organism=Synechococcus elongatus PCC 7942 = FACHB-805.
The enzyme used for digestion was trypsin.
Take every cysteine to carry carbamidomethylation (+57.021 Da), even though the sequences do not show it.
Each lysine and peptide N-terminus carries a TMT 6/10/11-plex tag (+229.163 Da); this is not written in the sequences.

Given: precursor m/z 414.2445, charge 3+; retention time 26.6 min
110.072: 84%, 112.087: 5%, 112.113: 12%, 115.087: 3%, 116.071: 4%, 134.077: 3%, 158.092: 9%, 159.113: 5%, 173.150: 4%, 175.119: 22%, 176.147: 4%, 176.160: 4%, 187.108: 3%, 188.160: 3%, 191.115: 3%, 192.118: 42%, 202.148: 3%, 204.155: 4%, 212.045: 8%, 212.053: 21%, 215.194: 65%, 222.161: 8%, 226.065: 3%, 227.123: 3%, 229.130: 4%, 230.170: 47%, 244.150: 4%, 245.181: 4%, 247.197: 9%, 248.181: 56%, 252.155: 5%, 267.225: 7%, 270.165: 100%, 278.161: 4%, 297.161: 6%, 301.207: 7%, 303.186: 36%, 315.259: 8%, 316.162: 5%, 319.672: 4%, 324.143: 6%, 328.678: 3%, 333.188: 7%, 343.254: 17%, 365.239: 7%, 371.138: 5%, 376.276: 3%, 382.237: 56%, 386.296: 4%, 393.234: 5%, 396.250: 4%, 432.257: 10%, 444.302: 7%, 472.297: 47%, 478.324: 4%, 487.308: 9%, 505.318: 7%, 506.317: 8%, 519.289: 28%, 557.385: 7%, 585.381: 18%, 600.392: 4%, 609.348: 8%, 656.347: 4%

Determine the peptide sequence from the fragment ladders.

The precursor has m/z 414.2445 and charge 3+, which gives a neutral mass of 1239.712 Da.

y series from the C-terminal end, starting value H2O + H+ (19.018):
y1 175.119: +156.101 = R
y3 333.188: +158.069 = possibly A + S, or G + T
y4 432.257: +99.069 = V
y5 519.289: +87.032 = S
y6 656.347: +137.058 = H
Intact peptide (MH+) less the final y ion: 584.37 = a gap, left open

Reading the b ions from the N-terminus, with a proton (1.007) as the start:
b1 343.254: +342.247 = L/I with the terminal +229.16
b2 472.297: +129.043 = E
b3 585.381: +113.084 = L/I

These steps get as far as LELHSV{158.069}R, leaving the gaps open. Leu and Ile weigh the same, so both are written L.

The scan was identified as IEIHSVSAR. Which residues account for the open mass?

SA accounts for the 158.069 gap (calc. 158.069).
Whole peptide: calculated 1239.714 Da, measured 1239.712.

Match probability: 0.99
Peaks accounted for:
175.119	y1
333.188	y3
432.257	y4
519.289	y5
656.347	y6
328.678	y6²⁺
343.254	b1
472.297	b2
585.381	b3
158.092	y1-NH3
229.130	y2-NH3
316.162	y3-NH3
319.672	y6-H2O²⁺
315.259	a1
444.302	a2
557.385	a3
110.072	Imm-H
112.087	Imm-R-NH3
230.170	intact tag